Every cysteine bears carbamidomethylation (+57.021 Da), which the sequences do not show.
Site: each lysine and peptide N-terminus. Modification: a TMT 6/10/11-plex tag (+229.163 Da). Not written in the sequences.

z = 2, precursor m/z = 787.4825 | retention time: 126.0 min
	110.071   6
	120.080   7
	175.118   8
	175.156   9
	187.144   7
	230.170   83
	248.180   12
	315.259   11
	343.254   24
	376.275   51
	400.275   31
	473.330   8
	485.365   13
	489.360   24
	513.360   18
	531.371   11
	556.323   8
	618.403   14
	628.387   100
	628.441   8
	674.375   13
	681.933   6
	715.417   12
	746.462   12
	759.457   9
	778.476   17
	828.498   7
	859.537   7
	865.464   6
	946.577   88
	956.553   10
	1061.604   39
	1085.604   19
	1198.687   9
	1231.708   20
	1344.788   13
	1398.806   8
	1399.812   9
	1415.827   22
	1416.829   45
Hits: {"LGIN[+0.9840]SLQELK": "confident, 99%"}
Modifications: deamidation on N4; Calculated mass: 1572.9493 Da; Mass error: +0.8 ppm; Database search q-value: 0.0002; Source protein: Tumor protein D52 (TPD52, A0ABI7W8N9); Taxon: Felis catus; Neutral mass: 1572.950 Da; Stretches of unproven order: none
Labelled peaks:
628.39	b4
946.58	y6
230.17	intact tag
376.28	y1
1061.60	y7
400.28	b2
343.25	b1
489.36	y2
1231.71	y9
1085.60	b8
513.36	b3
778.48	parent-H2O++
618.40	y3
485.37	a3
715.42	b5
746.46	y4
315.26	a1
956.55	b7
1198.69	b9
859.54	y5
828.50	b6

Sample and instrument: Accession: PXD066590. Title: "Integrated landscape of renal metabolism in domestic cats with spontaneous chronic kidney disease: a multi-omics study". Species of origin: Felis catus. Conditions of this sample: material: kidney cortex. Peptides were produced with trypsin as the protease. Data were collected on Orbitrap Fusion Lumos.